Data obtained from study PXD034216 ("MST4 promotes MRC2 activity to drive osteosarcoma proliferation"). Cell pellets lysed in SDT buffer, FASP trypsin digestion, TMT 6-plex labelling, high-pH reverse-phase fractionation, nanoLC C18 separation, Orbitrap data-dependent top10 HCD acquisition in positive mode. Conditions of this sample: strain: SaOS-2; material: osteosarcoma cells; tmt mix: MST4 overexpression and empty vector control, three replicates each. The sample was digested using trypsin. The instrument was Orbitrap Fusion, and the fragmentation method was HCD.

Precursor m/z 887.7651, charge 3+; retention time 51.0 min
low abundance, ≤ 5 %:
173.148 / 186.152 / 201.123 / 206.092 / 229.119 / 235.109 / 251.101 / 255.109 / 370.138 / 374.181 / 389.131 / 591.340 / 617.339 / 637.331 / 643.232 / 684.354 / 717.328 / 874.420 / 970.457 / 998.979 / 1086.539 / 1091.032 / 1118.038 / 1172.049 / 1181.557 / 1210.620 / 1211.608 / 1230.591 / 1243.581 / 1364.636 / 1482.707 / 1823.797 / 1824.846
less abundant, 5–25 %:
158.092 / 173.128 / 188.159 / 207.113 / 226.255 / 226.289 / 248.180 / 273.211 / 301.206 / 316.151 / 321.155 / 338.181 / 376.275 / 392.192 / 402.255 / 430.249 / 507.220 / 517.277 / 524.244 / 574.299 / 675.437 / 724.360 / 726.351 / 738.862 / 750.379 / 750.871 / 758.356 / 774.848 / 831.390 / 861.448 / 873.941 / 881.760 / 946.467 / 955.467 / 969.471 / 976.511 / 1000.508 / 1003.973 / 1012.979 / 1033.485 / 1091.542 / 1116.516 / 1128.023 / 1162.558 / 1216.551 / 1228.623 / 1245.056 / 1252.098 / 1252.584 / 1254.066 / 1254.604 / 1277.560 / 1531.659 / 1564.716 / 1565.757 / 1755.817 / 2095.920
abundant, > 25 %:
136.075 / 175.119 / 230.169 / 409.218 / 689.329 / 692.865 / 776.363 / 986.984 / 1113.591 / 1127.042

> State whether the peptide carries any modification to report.
Yes, this peptide carries a TMT 6/10/11-plex tag on the N-terminus.

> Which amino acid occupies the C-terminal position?
R, that is, arginine.

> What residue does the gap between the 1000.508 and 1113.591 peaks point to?
The gap comes to 113.083. The residue that fits is leucine or isoleucine (L/I), residue mass 113.084.

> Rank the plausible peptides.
{"(tmt)-AESGDSLGSEDRDLLYSIDAYR": 0.99}

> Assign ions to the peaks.
136.08	imm(Y)
158.09	y(1)-NH3+
173.13	internal-SL-CO
175.12	y(1)+
201.12	internal-SL
207.11	internal-AY-CO
229.12	internal-DL
230.17	intact tag
235.11	internal-AY
251.10	internal-YS
273.21	a(1)+
301.21	b(1)+
316.15	internal-DSL
321.16	y(2)-NH3+
338.18	y(2)+
389.13	internal-ESGD
392.19	y(3)-NH3+
402.26	a(2)+
409.22	y(3)+
430.25	b(2)+
507.22	y(4)-NH3+
517.28	b(3)+
524.24	y(4)+
574.30	b(4)+
637.33	y(5)+
684.35	y(11)-NH3++
689.33	b(5)+
692.87	y(11)++
717.33	b(12)++
724.36	y(6)+
750.38	y(12)++
758.36	b(6)-H2O+
774.85	b(13)++
776.36	b(6)+
831.39	b(14)++
881.76	parent-H2O+++
946.47	b(8)+
969.47	b(16)++
986.98	y(17)++
1000.51	y(8)+
1003.97	b(17)-H2O++
1012.98	b(17)++
1033.49	b(9)+
1113.59	y(9)+
1116.52	y(20)++
1118.04	b(19)-H2O++
1127.04	b(19)++
1162.56	b(10)+
1172.05	y(21)-H2O++
1210.62	y(10)-H2O+
1211.61	y(10)-NH3+
1228.62	y(10)+
1277.56	b(11)+
1482.71	y(12)-NH3+
1531.66	b(13)-NH3+
1755.82	y(15)-NH3+

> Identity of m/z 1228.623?
At m/z 1228.623 the ion is y(10)+, which denotes the last 10 residues (DLLYSIDAYR), charge 1+.